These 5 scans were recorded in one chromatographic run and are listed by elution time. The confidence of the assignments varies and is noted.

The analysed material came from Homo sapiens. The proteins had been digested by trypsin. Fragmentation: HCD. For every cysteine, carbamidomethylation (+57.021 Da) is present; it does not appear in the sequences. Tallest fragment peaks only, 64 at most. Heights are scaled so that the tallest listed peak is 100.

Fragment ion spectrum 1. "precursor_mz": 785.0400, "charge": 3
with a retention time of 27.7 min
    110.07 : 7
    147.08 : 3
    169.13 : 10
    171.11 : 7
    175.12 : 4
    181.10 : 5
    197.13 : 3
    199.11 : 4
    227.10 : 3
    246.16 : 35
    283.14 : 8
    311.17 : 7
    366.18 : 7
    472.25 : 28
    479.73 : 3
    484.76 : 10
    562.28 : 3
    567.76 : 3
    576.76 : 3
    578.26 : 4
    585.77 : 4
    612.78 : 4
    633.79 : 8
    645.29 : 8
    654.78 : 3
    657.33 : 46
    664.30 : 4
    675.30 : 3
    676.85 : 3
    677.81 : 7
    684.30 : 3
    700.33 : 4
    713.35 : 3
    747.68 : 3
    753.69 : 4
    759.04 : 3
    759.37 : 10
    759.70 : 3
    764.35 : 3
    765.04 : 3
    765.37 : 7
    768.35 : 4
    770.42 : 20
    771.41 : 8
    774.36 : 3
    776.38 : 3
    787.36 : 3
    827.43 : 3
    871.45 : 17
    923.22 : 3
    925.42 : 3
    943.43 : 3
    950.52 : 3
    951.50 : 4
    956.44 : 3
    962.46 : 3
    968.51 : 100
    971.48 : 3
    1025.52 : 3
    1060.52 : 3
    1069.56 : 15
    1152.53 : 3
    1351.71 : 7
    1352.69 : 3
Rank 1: (ac)-SSPVNNHHSPGQTPTLGQPEAR (0.90)
Peaks accounted for: 110.07 -> imm H, 169.13 -> internal PV-CO, 171.11 -> internal LG, 175.12 -> y1, 181.10 -> internal TP-H2O, 197.13 -> internal PV, 199.11 -> internal TP, 227.10 -> internal PE, 246.16 -> y2, 283.14 -> internal PGQ, 311.17 -> internal PVN, 472.25 -> y4, 484.76 -> y9^2, 562.28 -> internal PVNNH, 633.79 -> b12-H2O^2, 657.33 -> y6, 684.30 -> b13-H2O^2, 770.42 -> y7, 962.46 -> y18-NH3^2, 968.51 -> y9, 1060.52 -> y20-NH3^2, 1069.56 -> y10, 1351.71 -> y13

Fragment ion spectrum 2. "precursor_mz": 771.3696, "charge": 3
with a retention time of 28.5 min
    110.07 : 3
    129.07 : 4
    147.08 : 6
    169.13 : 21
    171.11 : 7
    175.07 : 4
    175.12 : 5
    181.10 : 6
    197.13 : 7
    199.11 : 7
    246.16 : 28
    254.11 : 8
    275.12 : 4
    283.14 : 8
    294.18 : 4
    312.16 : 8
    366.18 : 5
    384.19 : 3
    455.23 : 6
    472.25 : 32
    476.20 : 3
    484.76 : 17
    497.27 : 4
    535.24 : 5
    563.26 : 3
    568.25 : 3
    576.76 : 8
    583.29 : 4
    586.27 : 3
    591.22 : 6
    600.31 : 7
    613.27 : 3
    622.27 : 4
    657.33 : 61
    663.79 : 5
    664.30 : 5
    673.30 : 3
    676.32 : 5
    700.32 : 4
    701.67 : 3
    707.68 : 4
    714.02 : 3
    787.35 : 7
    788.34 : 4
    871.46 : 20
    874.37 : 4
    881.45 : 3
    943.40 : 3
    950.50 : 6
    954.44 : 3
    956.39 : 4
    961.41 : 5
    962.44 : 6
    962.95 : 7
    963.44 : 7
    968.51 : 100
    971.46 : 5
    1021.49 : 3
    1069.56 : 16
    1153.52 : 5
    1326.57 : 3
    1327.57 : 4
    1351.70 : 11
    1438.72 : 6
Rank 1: SSPVNN(deam)HHSPGQTPTLGQPEAR (0.50); or SSPVN(deam)NHHSPGQTPTLGQPEAR (0.45)
These differ only in where the modification sits.
Peaks accounted for (best match): 110.07 -> imm H, 147.08 -> a2, 169.13 -> internal PV-CO, 171.11 -> internal LG, 175.07 -> b2, 175.12 -> y1, 181.10 -> internal TP-H2O, 197.13 -> internal PV, 199.11 -> internal TP, 246.16 -> y2, 254.11 -> b3-H2O, 275.12 -> internal HH, 283.14 -> internal PGQ, 384.19 -> internal PGQT, 455.23 -> y4-NH3, 472.25 -> y4, 484.76 -> y9^2, 497.27 -> internal PTLGQ, 563.26 -> internal PVNN(deam)H, 583.29 -> y5-NH3, 600.31 -> y5, 613.27 -> b12-H2O^2, 622.27 -> b12^2, 657.33 -> y6, 663.79 -> b13-H2O^2, 664.30 -> b13-H2O^2 iso1, 700.32 -> internal PVNN(deam)HH, 871.46 -> y8, 943.40 -> b9-H2O, 950.50 -> y9-H2O, 961.41 -> b9, 962.95 -> y18-NH3^2, 968.51 -> y9, 971.46 -> y18^2, 1069.56 -> y10, 1326.57 -> b13-H2O, 1327.57 -> b13-NH3, 1351.70 -> y13, 1438.72 -> y14

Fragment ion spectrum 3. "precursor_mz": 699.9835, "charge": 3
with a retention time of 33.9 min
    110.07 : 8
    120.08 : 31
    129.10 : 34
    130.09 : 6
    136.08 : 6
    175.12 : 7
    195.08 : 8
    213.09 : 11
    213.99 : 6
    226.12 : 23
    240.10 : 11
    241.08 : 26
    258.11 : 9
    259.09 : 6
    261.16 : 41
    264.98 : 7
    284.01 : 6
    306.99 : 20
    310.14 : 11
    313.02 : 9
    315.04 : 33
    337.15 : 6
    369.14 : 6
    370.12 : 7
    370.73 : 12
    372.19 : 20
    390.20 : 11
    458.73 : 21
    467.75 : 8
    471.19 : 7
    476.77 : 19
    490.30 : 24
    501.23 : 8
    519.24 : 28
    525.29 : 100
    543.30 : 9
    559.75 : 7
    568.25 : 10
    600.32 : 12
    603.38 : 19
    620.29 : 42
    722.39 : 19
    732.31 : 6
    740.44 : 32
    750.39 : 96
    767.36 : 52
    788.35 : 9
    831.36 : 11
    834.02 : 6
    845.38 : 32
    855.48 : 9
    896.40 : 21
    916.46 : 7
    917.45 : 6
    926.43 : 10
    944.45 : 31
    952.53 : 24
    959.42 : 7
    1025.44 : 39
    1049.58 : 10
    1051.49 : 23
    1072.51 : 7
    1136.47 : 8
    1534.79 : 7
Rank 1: LSETHGYGVQEEFTEENK selected as M+1 (0.90)
Peaks accounted for: 110.07 -> imm H, 120.08 -> imm F, 129.10 -> y1-H2O, 130.09 -> y1-NH3, 136.08 -> imm Y, 261.16 -> y2, 372.19 -> y3-H2O, 390.20 -> y3, 501.23 -> y4-H2O, 519.24 -> y4, 568.25 -> y9-H2O^2, 620.29 -> y5, 767.36 -> y6, 788.35 -> b7, 845.38 -> b8, 896.40 -> y7, 926.43 -> b9-H2O, 944.45 -> b9, 1025.44 -> y8, 1072.51 -> b10, 1136.47 -> y9-NH3

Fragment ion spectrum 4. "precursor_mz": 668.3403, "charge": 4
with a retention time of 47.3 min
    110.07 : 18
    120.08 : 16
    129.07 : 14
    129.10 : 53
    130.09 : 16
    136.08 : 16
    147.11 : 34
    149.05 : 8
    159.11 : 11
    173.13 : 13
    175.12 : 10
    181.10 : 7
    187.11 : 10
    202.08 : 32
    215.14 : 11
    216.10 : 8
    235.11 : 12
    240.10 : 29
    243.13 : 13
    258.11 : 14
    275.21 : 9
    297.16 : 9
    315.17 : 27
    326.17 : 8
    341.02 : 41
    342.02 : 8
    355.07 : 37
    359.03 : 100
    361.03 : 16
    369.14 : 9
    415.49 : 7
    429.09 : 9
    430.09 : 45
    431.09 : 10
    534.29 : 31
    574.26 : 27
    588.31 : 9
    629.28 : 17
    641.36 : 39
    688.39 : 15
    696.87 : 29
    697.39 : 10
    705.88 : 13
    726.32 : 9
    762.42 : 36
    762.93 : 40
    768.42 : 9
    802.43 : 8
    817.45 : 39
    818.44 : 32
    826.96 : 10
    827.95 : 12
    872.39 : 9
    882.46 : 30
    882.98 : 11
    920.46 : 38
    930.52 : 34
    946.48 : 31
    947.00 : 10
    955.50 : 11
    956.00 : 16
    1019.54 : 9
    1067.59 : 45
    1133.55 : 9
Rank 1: VSQMNSLEQELETIHLENEGLKK selected as M+1 (0.85); or anything else (0.15)
Peaks accounted for: 110.07 -> imm H, 129.10 -> y1-H2O, 130.09 -> y1-NH3, 147.11 -> y1, 159.11 -> a2, 187.11 -> b2, 202.08 -> internal NS, 215.14 -> internal TI, 216.10 -> internal SQ, 240.10 -> internal EQ-H2O, 243.13 -> internal LE, 258.11 -> internal EQ, 275.21 -> y2, 297.16 -> b3-H2O, 315.17 -> b3, 534.29 -> y9^2, 629.28 -> b6-H2O, 641.36 -> y11^2, 688.39 -> y6, 696.87 -> y12-H2O^2, 705.88 -> y12^2, 762.42 -> y13^2, 762.93 -> y13^2 iso1, 817.45 -> y7, 818.44 -> y14-NH3^2, 826.96 -> y14^2, 872.39 -> b8-NH3, 882.46 -> y15-NH3^2, 930.52 -> y8, 946.48 -> y16-H2O^2, 947.00 -> y16-NH3^2, 955.50 -> y16^2, 956.00 -> y16^2 iso1, 1067.59 -> y9

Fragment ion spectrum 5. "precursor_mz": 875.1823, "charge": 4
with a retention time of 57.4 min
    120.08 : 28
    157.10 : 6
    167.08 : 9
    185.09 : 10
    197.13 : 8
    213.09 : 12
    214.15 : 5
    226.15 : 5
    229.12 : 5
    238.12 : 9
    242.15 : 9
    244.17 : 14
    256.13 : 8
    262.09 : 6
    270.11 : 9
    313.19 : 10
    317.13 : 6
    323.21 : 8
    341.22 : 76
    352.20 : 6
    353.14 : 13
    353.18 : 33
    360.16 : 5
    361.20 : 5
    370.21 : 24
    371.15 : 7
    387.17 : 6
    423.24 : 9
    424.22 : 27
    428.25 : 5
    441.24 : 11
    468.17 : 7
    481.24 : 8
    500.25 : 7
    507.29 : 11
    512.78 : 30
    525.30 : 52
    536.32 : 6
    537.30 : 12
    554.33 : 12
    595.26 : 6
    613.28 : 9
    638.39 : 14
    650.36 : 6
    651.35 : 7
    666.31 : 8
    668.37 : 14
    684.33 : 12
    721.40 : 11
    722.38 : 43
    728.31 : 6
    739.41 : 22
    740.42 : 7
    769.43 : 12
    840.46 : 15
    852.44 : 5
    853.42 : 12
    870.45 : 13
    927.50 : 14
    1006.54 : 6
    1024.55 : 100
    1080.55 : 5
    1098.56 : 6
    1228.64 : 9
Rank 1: QLQAINAMIDPDGTLEALNNM(ox)GFPSAMLPSPPK (0.99)
Peaks accounted for: 120.08 -> imm F, 157.10 -> internal PS-CO, 167.08 -> internal PS-H2O, 185.09 -> internal PS, 213.09 -> internal DP, 214.15 -> a2, 226.15 -> y2-H2O, 229.12 -> internal ID, 238.12 -> internal PSA-H2O, 242.15 -> b2, 244.17 -> y2, 256.13 -> internal PSA, 262.09 -> internal NM(ox), 270.11 -> internal PDG, 313.19 -> internal LQA, 317.13 -> internal NAM, 323.21 -> y3-H2O, 341.22 -> y3, 352.20 -> b3-H2O, 353.18 -> b3-NH3, 360.16 -> internal MID, 370.21 -> b3, 371.15 -> internal PDGT, 387.17 -> internal PSAM, 423.24 -> b4-H2O, 424.22 -> b4-NH3, 428.25 -> y4, 441.24 -> b4, 500.25 -> internal PSAML, 507.29 -> y5-H2O, 512.78 -> y10^2, 525.30 -> y5, 536.32 -> b5-H2O, 537.30 -> b5-NH3, 554.33 -> b5, 613.28 -> internal PDGTLE, 638.39 -> y6, 650.36 -> b6-H2O, 651.35 -> b6-NH3, 668.37 -> b6, 721.40 -> b7-H2O, 722.38 -> b7-NH3, 739.41 -> b7, 769.43 -> y7, 840.46 -> y8, 852.44 -> b8-H2O, 853.42 -> b8-NH3, 870.45 -> b8, 927.50 -> y9, 1006.54 -> y10-H2O, 1024.55 -> y10, 1080.55 -> b10-H2O, 1098.56 -> b10, 1228.64 -> y12